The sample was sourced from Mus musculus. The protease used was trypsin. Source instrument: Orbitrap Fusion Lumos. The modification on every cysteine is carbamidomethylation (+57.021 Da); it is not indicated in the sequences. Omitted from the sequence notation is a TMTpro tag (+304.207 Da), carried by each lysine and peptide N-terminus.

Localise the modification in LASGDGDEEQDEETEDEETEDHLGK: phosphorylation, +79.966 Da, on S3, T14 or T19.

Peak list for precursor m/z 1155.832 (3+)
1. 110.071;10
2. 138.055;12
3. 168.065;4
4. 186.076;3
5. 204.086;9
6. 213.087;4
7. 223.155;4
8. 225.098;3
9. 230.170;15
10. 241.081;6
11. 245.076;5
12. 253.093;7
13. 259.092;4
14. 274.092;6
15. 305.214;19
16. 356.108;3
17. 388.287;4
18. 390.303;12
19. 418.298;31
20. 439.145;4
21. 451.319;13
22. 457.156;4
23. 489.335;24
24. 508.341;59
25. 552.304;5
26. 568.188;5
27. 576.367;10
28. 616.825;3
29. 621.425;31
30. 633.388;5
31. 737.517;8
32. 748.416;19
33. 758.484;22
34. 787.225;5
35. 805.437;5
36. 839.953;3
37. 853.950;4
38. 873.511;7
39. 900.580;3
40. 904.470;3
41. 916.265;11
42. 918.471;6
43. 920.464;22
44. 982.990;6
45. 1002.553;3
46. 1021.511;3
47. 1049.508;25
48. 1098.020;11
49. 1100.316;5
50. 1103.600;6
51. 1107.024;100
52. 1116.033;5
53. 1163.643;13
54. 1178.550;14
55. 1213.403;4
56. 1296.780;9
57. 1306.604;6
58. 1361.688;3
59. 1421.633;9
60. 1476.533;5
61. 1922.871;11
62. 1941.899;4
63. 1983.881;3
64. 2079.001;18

The modification sits at T14, so the peptide is LASGDGDEEQDEET(ph)EDEETEDHLGK. The site that agrees with y7 2+ at 552.304, y8 2+ at 616.825 and y7 at 1103.600 is T14 and not T19. Take b5 at 748.416, b7 at 920.464 and b8 at 1049.508: this evidence fits T14 and not S3.

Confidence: secure
Ion assignments:
ion	m/z
imm H	110.071
internal DH-CO	225.098
internal EE-H2O	241.081
internal DE	245.076
internal DH	253.093
internal EE	259.092
tag ion	305.214
a1	390.303
b1	418.298
y1	451.319
b2	489.335
y2	508.341
y7 2+	552.304
b3	576.367
y8 2+	616.825
y3	621.425
b4	633.388
b5	748.416
y4	758.484
b6	805.437
y5	873.511
b7	920.464
y6	1002.553
a8	1021.511
b8	1049.508
y7	1103.600
b9	1178.550
b10	1306.604
y9	1361.688
b11	1421.633